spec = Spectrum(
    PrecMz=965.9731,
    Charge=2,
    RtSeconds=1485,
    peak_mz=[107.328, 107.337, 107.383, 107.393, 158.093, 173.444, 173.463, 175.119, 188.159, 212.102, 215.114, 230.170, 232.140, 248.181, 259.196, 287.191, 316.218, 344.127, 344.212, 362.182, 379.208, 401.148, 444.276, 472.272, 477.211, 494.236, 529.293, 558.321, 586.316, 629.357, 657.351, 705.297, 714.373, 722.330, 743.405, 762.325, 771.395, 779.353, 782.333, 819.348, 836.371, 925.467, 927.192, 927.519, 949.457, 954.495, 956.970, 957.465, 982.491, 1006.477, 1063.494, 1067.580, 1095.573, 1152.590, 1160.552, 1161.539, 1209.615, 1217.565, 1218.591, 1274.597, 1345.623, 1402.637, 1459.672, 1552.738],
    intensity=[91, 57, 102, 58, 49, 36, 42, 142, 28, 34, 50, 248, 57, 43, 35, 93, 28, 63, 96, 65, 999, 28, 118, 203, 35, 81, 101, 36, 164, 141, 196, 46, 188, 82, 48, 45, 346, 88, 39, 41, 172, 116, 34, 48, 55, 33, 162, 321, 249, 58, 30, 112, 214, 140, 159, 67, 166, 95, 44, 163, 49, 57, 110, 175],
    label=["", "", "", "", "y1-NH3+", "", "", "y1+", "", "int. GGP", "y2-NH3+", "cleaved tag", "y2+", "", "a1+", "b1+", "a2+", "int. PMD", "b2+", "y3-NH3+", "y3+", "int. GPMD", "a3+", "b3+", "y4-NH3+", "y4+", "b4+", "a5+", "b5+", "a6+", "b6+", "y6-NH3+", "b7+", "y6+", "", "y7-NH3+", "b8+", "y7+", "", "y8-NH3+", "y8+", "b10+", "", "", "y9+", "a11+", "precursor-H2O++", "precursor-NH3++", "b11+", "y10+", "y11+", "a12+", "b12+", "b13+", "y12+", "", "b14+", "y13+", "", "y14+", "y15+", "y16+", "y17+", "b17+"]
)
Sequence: (+229.16)-GGQGGAGGPGGLGGPMDFGR - almost certain, 99%
PTMs: a TMT 6/10/11-plex tag on the N-terminus | Formula: C78[13C]4H128N25[15N]O26S | Theoretical neutral mass: 1929.9318 Da | Error: -0.1 ppm | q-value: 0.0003

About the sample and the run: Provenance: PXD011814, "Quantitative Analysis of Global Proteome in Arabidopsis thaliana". The origin of the sample is Arabidopsis thaliana. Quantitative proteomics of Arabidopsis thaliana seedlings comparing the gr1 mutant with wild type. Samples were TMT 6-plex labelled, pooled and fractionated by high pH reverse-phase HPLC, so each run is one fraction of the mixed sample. Sample details: material: seedling. Peptides were generated by digestion with trypsin. MS2 spectra: HCD, acquired on Q Exactive.